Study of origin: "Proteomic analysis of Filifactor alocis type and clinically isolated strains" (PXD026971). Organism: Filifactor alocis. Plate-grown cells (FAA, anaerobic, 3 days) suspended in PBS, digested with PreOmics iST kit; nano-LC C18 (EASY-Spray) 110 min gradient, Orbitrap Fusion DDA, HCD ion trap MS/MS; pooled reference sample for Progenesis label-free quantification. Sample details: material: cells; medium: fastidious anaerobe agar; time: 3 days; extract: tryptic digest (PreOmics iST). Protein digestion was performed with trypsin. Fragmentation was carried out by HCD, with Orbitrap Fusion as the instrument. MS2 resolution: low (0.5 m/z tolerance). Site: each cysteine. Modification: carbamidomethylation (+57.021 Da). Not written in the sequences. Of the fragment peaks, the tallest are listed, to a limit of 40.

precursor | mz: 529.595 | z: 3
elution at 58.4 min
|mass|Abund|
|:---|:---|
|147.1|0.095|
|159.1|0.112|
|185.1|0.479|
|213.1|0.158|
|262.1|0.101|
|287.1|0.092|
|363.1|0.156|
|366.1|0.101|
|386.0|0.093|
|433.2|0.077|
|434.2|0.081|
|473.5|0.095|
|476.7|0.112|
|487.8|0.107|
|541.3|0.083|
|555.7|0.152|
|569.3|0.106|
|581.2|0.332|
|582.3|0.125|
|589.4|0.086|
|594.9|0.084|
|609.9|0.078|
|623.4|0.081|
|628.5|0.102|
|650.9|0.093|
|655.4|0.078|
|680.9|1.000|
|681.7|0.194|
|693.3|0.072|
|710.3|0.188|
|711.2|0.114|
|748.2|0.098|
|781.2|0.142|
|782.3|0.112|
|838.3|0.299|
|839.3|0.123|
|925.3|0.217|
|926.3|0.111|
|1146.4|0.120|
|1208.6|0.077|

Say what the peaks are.
185.1  a2
581.2  y5
838.3  y8
925.3  y9
710.3  y6
213.1  b2
363.1  y3
781.2  y7
582.3  y5 iso1
839.3  y8 iso1
711.2  y6 iso1
926.3  y9 iso1
262.1  y2
366.1  b8-18(2+)
147.1  y1
434.2  y4
693.3  y6-17

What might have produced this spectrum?
VISAAGYSGAEFATDK
Confidence: secure

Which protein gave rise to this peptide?
Arginine biosynthesis bifunctional protein ArgJ (argJ, D6GTX8), residues 323 to 338.